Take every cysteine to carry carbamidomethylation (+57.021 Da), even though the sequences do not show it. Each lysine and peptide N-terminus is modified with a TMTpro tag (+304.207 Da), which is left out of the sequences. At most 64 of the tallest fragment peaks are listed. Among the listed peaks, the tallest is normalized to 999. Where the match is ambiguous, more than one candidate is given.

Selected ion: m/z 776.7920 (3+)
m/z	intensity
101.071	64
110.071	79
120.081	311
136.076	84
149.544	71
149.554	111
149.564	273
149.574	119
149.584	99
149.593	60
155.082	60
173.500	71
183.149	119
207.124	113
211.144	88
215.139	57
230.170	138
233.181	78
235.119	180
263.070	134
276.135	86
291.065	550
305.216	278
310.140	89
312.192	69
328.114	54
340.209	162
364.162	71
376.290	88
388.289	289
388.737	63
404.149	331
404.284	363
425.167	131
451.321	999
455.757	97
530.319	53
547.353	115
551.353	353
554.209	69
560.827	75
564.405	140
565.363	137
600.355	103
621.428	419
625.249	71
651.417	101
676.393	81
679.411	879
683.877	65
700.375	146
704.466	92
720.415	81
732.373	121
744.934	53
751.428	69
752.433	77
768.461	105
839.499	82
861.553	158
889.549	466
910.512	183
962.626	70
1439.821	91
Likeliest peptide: VFQPLPHENKPLTLS
Match probability: 85%
Close rivals: nothing close
Monoisotopic mass: 2327.3498 Da | Mass error: +1.9 ppm | Backbone bonds with an ion: 6 of 14 | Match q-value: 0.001 | From protein: Cystatin-B (Cstb, Q62426)
Ion assignments:
* 101.071 = imm(Q)
* 110.071 = imm(H)
* 120.081 = imm(F)
* 305.216 = tag ion
* 312.192 = PLT internal
* 364.162 = PHE internal
* 376.290 = a1
* 404.284 = b1
* 530.319 = y5
* 551.353 = b2
* 651.417 = a3
* 676.393 = ENK internal
* 679.411 = b3
* 683.877 = b9(2+)
* 720.415 = y10(2+)
* 861.553 = a5
* 889.549 = b5
* 910.512 = PHENK internal
* 962.626 = y6
* 1439.821 = y10

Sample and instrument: Organism of origin: Mus musculus. enzyme=trypsin. Run on Orbitrap Fusion, fragmented with HCD.